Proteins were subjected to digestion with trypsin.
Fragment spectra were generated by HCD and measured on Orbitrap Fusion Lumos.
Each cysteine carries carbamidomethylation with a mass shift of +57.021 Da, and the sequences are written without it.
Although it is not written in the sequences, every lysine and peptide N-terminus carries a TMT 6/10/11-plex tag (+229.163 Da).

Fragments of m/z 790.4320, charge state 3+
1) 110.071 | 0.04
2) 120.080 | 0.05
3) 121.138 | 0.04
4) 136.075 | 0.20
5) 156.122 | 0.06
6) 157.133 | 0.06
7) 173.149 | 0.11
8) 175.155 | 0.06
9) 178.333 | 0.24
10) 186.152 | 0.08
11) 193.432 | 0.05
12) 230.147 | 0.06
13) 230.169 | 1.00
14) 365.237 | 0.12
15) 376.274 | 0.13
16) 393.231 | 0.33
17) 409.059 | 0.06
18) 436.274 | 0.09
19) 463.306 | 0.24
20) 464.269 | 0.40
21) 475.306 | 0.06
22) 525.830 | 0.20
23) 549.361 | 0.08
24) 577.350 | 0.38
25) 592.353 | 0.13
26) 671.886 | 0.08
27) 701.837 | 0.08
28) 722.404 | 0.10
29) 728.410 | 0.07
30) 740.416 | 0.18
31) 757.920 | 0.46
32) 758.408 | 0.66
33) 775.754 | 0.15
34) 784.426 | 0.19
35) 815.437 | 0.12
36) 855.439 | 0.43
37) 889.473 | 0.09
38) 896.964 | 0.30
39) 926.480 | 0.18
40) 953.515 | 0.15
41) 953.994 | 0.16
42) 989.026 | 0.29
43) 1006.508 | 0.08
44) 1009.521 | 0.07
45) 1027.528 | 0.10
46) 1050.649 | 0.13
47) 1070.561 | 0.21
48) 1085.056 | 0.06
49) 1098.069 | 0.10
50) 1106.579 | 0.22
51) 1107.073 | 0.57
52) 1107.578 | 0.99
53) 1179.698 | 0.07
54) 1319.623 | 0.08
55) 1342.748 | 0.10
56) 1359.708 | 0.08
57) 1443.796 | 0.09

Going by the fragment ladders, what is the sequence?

Converting the precursor at m/z 790.4320 (3+) to neutral mass gives 2368.274 Da.

y-ion ladder, read starting at the C-terminus, from H2O plus a proton (19.018):
y1 376.274: +357.256 = K(+229.16)
y2 463.306: +87.032 = S
y3 592.353: +129.047 = E
y5 1050.649: +458.296 = possibly K(+229.16) + T (order not shown)
y6 1179.698: +129.049 = E
y7 1342.748: +163.050 = Y
y8 1443.796: +101.048 = T
The last y ion falls 925.49 short of MH+, which corresponds to residues left unassigned

b series, read from the N-terminus, starting from a proton (1.007):
b1 393.231: +392.224 = Y with the terminal +229.16
b2 464.269: +71.038 = A
b3 577.350: +113.081 = L/I
b4 740.416: +163.066 = Y
b5 855.439: +115.023 = D
b6 926.480: +71.041 = A
b7 1027.528: +101.048 = T
b9 1319.623: +292.095 = possibly E + Y (order not shown)

What the steps support is YALYDATYE{458.296}ESK; they leave the rest open. L = Leu or Ile.

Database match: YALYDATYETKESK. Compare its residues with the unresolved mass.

TK[+229.1629] weighs 458.306, for the gap of 458.296.
Peptide mass: 2368.277 Da (calculated).

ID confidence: 0.99
Identified fragments:
imm(Y): 136.075
intact tag: 230.169
a1: 365.237
y1: 376.274
b1: 393.231
a2: 436.274
y2: 463.306
b2: 464.269
y4^2: 475.306
y5^2: 525.830
a3: 549.361
b3: 577.350
y3: 592.353
y7^2: 671.886
y8^2: 722.404
b4: 740.416
y9^2: 757.920
p-H2O^3: 784.426
y10^2: 815.437
b5: 855.439
b11^2: 889.473
y11^2: 896.964
b6: 926.480
y12^2: 953.515
b12^2: 953.994
y13^2: 989.026
b7-H2O: 1009.521
b7: 1027.528
y5: 1050.649
y6: 1179.698
b9: 1319.623
y7: 1342.748
y8: 1443.796